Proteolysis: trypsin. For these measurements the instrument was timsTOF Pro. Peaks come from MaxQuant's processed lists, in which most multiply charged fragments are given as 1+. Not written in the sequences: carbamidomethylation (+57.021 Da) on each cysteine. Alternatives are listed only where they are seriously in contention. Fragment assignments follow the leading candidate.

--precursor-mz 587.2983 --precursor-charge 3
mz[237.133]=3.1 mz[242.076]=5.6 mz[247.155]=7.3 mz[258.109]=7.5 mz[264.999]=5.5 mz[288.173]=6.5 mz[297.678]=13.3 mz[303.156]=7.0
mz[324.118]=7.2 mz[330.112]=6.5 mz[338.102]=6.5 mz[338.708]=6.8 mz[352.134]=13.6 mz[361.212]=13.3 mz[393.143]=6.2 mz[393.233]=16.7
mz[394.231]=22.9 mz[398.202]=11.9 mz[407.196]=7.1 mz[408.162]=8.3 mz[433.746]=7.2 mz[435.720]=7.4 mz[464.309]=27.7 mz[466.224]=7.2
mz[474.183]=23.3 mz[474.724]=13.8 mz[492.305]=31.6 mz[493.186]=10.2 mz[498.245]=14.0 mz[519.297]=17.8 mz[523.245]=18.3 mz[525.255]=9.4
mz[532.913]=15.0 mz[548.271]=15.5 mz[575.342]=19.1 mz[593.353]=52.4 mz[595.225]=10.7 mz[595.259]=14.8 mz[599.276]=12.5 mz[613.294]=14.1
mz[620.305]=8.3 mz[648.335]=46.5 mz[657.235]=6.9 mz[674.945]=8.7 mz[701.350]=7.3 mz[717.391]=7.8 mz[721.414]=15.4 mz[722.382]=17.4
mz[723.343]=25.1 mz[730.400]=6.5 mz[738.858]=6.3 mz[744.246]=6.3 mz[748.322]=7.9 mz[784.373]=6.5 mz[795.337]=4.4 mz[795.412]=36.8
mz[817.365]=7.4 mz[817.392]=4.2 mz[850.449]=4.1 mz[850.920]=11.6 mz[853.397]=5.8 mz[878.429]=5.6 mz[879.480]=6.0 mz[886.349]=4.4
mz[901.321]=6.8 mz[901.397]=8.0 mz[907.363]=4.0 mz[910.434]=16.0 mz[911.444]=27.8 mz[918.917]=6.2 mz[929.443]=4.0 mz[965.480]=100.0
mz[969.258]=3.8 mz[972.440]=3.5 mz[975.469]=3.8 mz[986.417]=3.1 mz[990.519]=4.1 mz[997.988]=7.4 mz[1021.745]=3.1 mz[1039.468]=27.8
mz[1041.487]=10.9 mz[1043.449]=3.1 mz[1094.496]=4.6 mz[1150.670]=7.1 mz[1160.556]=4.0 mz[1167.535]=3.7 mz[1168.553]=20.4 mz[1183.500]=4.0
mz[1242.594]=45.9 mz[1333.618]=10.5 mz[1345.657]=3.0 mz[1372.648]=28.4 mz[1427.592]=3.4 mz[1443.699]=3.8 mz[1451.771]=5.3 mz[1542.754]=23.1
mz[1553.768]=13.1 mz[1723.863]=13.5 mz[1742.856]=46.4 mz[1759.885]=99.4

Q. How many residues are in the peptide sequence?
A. Its length is 15 residues.

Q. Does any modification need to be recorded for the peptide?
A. No, none.

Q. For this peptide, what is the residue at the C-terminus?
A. K, that is, lysine.

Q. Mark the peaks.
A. [(288.173, "b5-H2O 2+"), (361.212, "b6 2+"), (393.233, "b3"), (398.202, "y7 2+"), (408.162, "int. FEM"), (464.309, "a4"), (474.183, "int. TQED"), (474.724, "b8-NH3 2+"), (492.305, "b4"), (519.297, "y5"), (548.271, "b9-NH3 2+"), (575.342, "b5-H2O"), (593.353, "b5"), (648.335, "y6"), (721.414, "b6"), (795.412, "y7"), (850.449, "b7"), (910.434, "y8"), (965.480, "b8"), (1039.468, "y9"), (1167.535, "y10"), (1372.648, "b11"), (1542.754, "b13"), (1759.885, "parent")]

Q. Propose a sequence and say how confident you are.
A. RVHVTQEDFEMAVAK [99%]